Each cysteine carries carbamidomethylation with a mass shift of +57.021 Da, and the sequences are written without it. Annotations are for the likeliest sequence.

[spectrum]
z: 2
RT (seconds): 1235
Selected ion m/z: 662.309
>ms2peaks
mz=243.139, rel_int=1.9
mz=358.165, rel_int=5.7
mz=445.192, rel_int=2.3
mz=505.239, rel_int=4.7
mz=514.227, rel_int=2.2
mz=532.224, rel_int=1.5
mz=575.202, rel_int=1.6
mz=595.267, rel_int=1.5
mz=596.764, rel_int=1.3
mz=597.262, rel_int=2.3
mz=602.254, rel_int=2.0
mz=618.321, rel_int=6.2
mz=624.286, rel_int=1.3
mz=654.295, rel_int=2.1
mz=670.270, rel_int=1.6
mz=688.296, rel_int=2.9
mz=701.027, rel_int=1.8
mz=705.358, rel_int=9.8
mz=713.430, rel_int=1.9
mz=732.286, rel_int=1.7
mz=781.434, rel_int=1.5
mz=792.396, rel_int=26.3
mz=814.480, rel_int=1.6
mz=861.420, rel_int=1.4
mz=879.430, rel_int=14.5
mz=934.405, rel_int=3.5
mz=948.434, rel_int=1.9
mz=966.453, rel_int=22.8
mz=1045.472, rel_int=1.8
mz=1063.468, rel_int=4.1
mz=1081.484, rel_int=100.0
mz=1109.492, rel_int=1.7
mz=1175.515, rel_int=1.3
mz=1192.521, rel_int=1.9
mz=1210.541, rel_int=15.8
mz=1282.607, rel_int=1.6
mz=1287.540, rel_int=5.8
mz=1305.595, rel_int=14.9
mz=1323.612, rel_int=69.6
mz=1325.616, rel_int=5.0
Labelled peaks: y4 505.239; y5 618.321; y6 705.358; y7 792.396; y8 879.430; y9 966.453; y10 1081.484; y11 1210.541; b3 358.165; b4 445.192; b5 532.224; b9 934.405; y8-H2O 861.420; y9-H2O 948.434; y10-H2O 1063.468; y11-H2O 1192.521; y11-H2O++ 596.764; y11-NH3++ 597.262; precursor 1323.612
Suggested sequence: LEDSSSSLDGWK, secure
Elemental formula: C56H86N14O23
Bond coverage: 9 of 11
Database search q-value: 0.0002
Neutral mass: 1322.603 Da
Residues the ladder does not order: G10-K12

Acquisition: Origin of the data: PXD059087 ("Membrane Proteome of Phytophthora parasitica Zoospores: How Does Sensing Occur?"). The sample derives from Phytophthora nicotianae. Protease: trypsin. Data were collected on timsTOF Pro.